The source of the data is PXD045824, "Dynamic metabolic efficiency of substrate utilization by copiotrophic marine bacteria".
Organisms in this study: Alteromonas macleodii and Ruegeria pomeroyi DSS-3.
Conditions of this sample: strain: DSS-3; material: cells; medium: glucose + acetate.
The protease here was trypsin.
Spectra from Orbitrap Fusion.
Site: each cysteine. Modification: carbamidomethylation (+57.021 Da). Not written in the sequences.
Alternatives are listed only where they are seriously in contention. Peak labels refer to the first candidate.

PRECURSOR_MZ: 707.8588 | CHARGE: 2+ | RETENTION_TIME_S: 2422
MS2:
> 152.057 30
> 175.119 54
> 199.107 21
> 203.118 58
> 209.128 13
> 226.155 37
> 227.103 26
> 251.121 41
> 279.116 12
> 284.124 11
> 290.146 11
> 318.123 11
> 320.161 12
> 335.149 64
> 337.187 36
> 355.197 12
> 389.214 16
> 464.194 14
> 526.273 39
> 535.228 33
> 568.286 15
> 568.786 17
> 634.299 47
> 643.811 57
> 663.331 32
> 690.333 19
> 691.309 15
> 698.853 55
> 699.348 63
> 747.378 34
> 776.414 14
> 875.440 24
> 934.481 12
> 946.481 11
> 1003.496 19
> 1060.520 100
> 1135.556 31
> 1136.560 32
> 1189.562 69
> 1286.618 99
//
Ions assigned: y1 (175.12); y2 (335.15); y3 (464.19); y4 (535.23); y5 (634.30); y6 (747.38); y7 (875.44); y8 (946.48); y9 (1003.50); y10 (1060.52); y11 (1189.56); y12 (1286.62); y12++ (643.81); b2 (226.16); b3 (355.20); y2-NH3 (318.12); b2-NH3 (209.13); b3-H2O (337.19); precursor-H2O++ (698.85); precursor-NH3++ (699.35); int(PE-CO) (199.11); int(PE) (227.10); int(PEG) (284.12)
Proposed peptide: KPEGGAQIVAECR
How sure: high, 99%
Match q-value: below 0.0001
Protein's organism: Ruegeria pomeroyi
Neutral mass: 1413.703 Da
Residues whose order the peaks leave open: none
Probable co-eluting peptide: FMSNGTLHHVDR, 2+, precursor 707.34. Ions: b2 (279.12); y2 (290.15); y3 (389.21); y4 (526.27); y5 (663.33); y6 (776.41); y8 (934.48); y10 (1135.56)